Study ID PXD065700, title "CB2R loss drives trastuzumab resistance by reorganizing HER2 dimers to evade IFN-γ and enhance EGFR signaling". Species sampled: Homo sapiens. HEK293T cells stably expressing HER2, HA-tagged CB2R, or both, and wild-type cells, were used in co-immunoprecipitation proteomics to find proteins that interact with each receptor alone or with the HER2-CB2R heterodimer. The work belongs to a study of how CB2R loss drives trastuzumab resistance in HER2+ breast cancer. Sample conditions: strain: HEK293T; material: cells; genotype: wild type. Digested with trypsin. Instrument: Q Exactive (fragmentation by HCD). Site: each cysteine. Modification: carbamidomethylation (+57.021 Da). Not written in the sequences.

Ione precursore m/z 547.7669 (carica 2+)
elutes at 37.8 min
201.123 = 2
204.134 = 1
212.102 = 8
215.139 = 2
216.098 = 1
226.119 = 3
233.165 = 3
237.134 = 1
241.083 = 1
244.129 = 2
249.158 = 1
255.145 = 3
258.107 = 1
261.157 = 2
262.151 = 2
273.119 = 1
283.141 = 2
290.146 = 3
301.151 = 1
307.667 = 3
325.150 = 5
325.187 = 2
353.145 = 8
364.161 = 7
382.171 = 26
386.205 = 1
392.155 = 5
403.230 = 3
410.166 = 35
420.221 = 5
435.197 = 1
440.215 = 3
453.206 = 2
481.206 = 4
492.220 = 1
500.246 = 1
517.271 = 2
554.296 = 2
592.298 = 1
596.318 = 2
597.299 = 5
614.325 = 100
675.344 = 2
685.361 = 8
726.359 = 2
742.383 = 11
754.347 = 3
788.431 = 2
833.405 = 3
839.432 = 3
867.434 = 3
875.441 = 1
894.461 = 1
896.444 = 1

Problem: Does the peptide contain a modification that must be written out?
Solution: Yes: cyclisation to pyroglutamate on the N-terminus.

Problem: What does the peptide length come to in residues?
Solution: Number of residues: 11.

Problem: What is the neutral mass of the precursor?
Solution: 1093.519 Da, found by subtracting 1.00728 from the m/z and multiplying the difference by 2.

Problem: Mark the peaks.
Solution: y2 +DR at 290.146, y3 +L at 403.230, y4 +N at 517.271, y5 +P at 614.325, y5^2 at 307.667, y6 +A at 685.361, y7 +G at 742.383, y8 +P at 839.432, y8^2 at 420.221, b4 at 353.145, b5 +G at 410.166, b6 +A at 481.206, y2-NH3 at 273.119, y3-NH3 at 386.205, y4-NH3 at 500.246, y5-H2O at 596.318, y5-NH3 at 597.299, y9-NH3^2 at 440.215, b5-H2O at 392.155, a4 at 325.150, a5 at 382.171, a6 at 453.206, internal PN at 212.102, internal PGA at 226.119, internal APN at 283.141, internal PNL at 325.187

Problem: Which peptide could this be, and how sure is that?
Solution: [Gln->pyro-Glu]-QSGPGAPNLDR - 0.99

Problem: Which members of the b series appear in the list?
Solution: b4, b5 and b6.